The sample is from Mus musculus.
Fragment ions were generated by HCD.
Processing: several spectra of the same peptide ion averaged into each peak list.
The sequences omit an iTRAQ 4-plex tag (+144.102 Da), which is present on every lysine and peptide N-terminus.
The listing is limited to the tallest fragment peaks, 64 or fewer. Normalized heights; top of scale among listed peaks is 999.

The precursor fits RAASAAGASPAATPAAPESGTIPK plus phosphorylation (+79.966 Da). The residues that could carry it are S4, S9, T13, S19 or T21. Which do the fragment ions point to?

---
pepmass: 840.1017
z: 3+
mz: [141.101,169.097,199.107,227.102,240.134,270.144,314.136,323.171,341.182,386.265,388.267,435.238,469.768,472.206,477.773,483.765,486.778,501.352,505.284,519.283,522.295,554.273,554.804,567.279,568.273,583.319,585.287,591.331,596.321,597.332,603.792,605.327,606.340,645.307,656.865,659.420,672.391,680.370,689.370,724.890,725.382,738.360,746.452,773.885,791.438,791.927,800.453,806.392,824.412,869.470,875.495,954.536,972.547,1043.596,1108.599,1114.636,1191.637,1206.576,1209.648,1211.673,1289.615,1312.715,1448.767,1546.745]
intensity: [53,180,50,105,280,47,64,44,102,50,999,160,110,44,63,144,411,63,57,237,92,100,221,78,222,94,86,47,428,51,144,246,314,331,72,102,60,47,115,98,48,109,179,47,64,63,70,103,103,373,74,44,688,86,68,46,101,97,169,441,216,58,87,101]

The modification must be on S9, not on T13, to fit b11++ at 568.273, b12++ at 603.792 and b12+ at 1206.576. Ion evidence (b6+ at 672.391 and b8+ at 800.453) fits S9, not S4. Agreement with y8++ at 486.778, y8+ at 972.547 and y11+ at 1211.673 is found for S9 but not for S19. Position of the modification: S9. Written out: RAASAAGAS(+79.97)PAATPAAPESGTIPK.

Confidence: 99%
Interpreted peaks:
388.27: y2+
501.35: y3+
659.42: y5+
746.45: y6+
875.50: y7+
972.55: y8+
486.78: y8++
522.30: y9++
1211.67: y11+
606.34: y11++
1312.72: y12+
656.87: y12++
672.39: b6+
800.45: b8+
568.27: b11++
1206.58: b12+
603.79: b12++
738.36: b15++
1546.75: b16+
773.89: b16++
954.54: y8-H2O+
477.77: y8-H2O++
597.33: y11-H2O++
869.47: b9-H3PO4+
435.24: b9-H3PO4++
483.77: b10-H3PO4++
519.28: b11-H3PO4++
1108.60: b12-H3PO4+
554.80: b12-H3PO4++
1209.65: b13-H3PO4+
1289.62: b13-H2O+
605.33: b13-H3PO4++
645.31: b13-H2O++
689.37: b15-H3PO4++
1448.77: b16-H3PO4+
724.89: b16-H3PO4++
141.10: internal PA-CO
169.10: internal PA
199.11: internal TP
227.10: internal PE
240.13: internal PAA
270.14: internal ATP
314.14: internal PES
341.18: internal PAAT
472.21: internal PESGT
585.29: internal PESGTI
725.38: b16-H3PO4++ 13C